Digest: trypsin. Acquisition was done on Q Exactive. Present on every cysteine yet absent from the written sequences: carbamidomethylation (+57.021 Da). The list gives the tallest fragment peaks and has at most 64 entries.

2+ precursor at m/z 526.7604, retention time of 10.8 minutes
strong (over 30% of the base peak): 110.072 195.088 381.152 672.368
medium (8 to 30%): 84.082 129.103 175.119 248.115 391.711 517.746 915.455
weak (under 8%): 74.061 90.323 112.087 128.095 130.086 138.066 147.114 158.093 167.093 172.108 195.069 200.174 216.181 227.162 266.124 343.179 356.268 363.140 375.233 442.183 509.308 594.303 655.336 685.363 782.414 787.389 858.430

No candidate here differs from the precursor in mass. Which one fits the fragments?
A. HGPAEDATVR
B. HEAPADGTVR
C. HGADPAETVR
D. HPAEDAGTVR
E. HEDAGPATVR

C, HGADPAETVR.

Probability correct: 99%
Annotation: 110.072 imm(H), 672.368 y6+, 195.088 b2+, 381.152 b4+, 915.455 y9+, 175.119 y1+, 248.115 b3-H2O+, 858.430 y8+, 266.124 b3+, 787.389 y7+, 167.093 a2+, 375.233 y3+, 363.140 b4-H2O+, 655.336 y6-NH3+, 112.087 imm(R-NH3), 158.093 y1-NH3+, 74.061 imm(T)